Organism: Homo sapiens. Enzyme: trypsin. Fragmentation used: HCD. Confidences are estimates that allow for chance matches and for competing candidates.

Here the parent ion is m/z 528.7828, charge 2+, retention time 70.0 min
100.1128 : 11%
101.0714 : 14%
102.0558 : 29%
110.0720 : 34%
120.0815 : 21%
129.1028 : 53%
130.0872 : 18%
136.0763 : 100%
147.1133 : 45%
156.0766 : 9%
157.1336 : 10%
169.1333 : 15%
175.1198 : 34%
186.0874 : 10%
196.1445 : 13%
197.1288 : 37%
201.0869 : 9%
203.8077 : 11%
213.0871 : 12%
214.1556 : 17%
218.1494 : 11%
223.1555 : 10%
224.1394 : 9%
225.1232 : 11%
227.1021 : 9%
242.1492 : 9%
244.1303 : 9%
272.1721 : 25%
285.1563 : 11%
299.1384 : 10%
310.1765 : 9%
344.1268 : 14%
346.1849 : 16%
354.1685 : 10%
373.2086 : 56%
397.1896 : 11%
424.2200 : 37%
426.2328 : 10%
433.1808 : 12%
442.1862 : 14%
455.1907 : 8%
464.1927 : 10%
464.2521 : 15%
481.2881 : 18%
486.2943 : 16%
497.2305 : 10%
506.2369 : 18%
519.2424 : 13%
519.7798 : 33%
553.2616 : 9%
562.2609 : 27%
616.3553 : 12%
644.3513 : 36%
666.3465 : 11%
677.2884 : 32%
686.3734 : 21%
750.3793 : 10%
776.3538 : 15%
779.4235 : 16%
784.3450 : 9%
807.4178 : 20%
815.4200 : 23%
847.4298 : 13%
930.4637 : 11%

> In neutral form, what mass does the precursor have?
It is 1055.551 Da, since (m/z − 1.00728) × 2 gives that value.

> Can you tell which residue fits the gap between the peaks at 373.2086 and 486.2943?
It works out to 113.0857, which fits leucine or isoleucine (L/I) (residue mass 113.0841).

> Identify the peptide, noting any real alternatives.
QLEAELPEK (confident, 99%)

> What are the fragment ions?
373.2086: y(3)
129.1028: y(1)-18
147.1133: y(1)
424.2200: b(4)-18
519.7798: p-18(2+)
102.0558: immonium E
815.4200: y(7)
686.3734: y(6)
130.0872: y(1)-17
214.1556: a(2)
486.2943: y(4)
101.0714: a(1)
225.1232: b(2)-17
666.3465: b(6)-18
354.1685: b(3)-17
242.1492: b(2)
553.2616: b(5)-18
224.1394: b(2)-18

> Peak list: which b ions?
b2.

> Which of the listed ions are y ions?
y1, y3, y4, y6 and y7.

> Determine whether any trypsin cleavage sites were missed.
Zero missed sites.